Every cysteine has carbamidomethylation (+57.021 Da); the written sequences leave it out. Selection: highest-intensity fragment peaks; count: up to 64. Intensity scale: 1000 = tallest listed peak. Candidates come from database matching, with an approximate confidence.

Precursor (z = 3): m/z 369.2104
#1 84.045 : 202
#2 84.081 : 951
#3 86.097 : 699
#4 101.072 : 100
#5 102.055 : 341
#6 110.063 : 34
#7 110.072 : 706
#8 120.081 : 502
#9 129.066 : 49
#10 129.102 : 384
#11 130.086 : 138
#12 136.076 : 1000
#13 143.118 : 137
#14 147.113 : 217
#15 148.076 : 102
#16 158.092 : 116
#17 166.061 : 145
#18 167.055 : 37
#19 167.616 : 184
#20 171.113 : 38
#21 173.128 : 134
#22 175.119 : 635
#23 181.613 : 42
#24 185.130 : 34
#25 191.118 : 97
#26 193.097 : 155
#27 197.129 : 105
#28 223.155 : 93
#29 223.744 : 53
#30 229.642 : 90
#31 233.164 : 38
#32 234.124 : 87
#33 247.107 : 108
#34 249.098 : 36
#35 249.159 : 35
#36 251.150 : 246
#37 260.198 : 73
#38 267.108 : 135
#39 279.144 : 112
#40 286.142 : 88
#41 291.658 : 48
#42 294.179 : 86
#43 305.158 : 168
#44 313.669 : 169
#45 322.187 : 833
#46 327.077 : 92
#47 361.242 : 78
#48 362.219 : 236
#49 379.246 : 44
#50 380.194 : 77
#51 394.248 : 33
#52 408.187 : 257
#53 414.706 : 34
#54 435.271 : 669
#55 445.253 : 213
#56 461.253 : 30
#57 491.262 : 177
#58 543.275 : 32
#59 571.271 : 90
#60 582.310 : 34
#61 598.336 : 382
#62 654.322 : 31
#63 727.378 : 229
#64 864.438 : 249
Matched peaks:
84.045 → E-H2O immonium
84.081 → K-NH3 immonium
86.097 → L/I immonium
102.055 → E immonium
110.072 → H immonium
120.081 → F immonium
136.076 → Y immonium
158.092 → y1-NH3
175.119 → y1
181.613 → b3-NH3++
223.155 → int. IH-CO
249.098 → int. HE-H2O
251.150 → int. IH
267.108 → int. HE
305.158 → y2-NH3
322.187 → y2
362.219 → b3-NH3
379.246 → b3
380.194 → int. IHE
435.271 → y3
491.262 → b4-NH3
598.336 → y4
654.322 → b5-NH3
727.378 → y5
864.438 → y6
Candidates, best first: {"KIHEYLFR": 0.99}
Mods: none
Matched intensity: 69%
Bond coverage: 6 of 7
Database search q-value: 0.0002
Observed mass: 1104.609 Da

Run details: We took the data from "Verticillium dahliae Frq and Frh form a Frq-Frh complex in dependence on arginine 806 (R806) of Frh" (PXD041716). organism=Verticillium dahliae JR2. Conditions of this sample: strain: JR2; material: mycelium; medium: simulated xylem medium; time: 2 days; extract: GFP pull-down eluate. Digestion of the proteins employed trypsin. The experiment used Q Exactive HF as its mass spectrometer. Peaks come from MaxQuant's processed lists, in which most multiply charged fragments are given as 1+.